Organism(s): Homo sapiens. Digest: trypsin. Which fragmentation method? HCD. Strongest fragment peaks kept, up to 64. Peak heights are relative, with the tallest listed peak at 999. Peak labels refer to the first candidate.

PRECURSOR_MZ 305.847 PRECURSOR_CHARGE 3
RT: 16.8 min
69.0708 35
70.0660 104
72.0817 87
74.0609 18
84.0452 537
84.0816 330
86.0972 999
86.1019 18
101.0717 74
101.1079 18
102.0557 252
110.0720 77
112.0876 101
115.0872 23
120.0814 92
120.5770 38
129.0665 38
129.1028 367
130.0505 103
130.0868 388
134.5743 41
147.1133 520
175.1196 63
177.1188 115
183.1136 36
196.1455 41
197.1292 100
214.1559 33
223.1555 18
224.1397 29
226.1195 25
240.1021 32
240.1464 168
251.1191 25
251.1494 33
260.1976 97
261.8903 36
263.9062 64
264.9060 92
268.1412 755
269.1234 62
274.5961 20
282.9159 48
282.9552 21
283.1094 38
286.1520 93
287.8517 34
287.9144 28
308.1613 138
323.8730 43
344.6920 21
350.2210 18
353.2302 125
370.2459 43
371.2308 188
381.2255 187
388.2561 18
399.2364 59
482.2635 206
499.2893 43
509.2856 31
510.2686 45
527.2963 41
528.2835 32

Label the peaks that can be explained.
147.1133: y(1), 74.0609: y(1)^2, 260.1976: y(2), 388.2561: y(3), 286.1520: b(2), 399.2364: b(3), 528.2835: b(4), 129.1028: y(1)-18, 130.0868: y(1)-17, 370.2459: y(3)-18, 371.2308: y(3)-17, 499.2893: y(4)-18, 268.1412: b(2)-18, 269.1234: b(2)-17, 134.5743: b(2)-18^2, 381.2255: b(3)-18, 510.2686: b(4)-18, 102.0557: a(1), 527.2963: internal RLEQ, 84.0452: E-18 immonium, 84.0816: K-17 immonium, 86.0972: L/I immonium, 101.0717: Q immonium, 101.1079: K immonium, 112.0876: R-17 immonium

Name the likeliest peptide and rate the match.
ERLEQIK
Assignment confidence: 0.98

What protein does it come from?
Eukaryotic translation initiation factor 3 subunit A (EIF3A, Q14152), residues 638 to 644.

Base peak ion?
m/z: 86.0972 | Ion: L/I immonium | Description: the immonium ion of leucine or isoleucine

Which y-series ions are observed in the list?
y1, y2 and y3.